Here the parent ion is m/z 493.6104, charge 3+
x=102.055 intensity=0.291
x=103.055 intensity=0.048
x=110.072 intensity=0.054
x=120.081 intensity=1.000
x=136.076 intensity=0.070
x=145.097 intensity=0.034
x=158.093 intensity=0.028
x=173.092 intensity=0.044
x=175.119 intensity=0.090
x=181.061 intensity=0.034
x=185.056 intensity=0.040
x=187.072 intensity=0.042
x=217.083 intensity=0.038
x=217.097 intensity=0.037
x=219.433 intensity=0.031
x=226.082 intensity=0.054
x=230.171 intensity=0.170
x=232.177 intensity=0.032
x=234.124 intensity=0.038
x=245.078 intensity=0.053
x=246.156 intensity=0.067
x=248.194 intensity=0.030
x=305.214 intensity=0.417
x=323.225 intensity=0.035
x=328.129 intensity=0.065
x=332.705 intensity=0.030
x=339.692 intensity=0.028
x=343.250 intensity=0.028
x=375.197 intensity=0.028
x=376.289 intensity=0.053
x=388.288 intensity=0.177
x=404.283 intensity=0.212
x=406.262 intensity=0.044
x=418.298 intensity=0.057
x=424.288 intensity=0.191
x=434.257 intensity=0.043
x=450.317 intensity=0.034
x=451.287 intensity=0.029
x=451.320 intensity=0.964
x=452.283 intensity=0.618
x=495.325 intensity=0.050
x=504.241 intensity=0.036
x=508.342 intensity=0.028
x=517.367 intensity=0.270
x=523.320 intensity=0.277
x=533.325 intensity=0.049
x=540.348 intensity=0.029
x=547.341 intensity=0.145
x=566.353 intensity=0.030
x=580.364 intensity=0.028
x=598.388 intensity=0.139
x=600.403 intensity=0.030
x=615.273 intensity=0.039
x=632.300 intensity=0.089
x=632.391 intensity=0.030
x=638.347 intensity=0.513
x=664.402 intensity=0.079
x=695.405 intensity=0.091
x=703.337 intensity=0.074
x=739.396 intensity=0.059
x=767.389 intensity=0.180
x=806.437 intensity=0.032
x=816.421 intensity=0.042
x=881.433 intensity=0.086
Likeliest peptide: [TMTpro]-FADENFK[TMTpro]
Reliability: confident, 99%
Modified residues: a TMTpro tag on the N-terminus and a TMTpro tag on K7 | Molecular formula: C56[13C]14H105N11[15N]4O19 | Theoretical neutral mass: 1477.8062 Da | Explained intensity: 64% | Bonds covered: 6 of 6 | Neutral mass: 1477.809 Da
Ions assigned: 102.055 E immonium, 120.081 F immonium, 187.072 int. AD, 217.083 int. DE-CO, 245.078 int. DE, 305.214 whole tag, 424.288 a1, 451.320 y1, 452.283 b1, 495.325 a2, 523.320 b2, 598.388 y2, 638.347 b3, 695.405 y3-NH3, 739.396 a4, 767.389 b4, 881.433 b5

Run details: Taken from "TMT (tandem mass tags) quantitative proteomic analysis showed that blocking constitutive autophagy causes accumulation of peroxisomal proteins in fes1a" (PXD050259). Sample species: Arabidopsis thaliana. Sample conditions: material: seedlings; medium: MS solid medium. Digestion was done with trypsin. Note that the data were acquired on Q Exactive HF with HCD fragmentation.